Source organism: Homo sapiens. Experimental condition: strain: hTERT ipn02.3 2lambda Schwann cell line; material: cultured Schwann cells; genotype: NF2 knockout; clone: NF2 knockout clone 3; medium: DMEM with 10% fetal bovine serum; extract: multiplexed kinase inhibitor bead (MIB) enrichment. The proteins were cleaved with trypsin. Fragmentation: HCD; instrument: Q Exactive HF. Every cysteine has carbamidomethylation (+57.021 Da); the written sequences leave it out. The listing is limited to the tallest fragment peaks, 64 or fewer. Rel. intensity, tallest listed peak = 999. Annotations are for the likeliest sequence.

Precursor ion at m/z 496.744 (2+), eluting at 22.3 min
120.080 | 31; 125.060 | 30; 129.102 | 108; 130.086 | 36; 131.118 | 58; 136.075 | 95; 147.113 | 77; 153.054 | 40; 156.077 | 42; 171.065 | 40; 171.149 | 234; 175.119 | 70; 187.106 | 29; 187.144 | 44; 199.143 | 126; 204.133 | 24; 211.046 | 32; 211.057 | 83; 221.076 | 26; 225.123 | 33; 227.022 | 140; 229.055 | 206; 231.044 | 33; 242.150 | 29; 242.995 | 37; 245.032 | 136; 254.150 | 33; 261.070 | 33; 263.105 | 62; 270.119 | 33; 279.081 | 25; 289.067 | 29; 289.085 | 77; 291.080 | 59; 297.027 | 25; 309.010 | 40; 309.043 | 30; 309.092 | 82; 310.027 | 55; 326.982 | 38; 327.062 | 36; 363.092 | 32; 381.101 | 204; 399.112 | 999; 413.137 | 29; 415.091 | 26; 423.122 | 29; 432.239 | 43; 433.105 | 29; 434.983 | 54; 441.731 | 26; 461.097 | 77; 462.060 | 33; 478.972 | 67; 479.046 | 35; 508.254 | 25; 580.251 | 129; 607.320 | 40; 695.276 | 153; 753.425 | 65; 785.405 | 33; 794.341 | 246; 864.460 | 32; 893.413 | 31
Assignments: 171.149 (a(2)), 175.119 (y(1)), 199.143 (b(2)), 580.251 (y(5)), 695.276 (y(6)), 794.341 (y(7)), 893.413 (y(8))
ID: VVVDACSSR [near certain]
Formula: C39H69N13O15S
Monoisotopic mass: 991.4757 Da
Explained intensity: 20%
Bond coverage: 5 of 8
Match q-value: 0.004
Protein: Isochorismatase domain-containing protein 2 (ISOC2, Q96AB3)
Location: 131-139
Specificity: one end was not made by the enzyme
Stretches of unproven order: A5-S8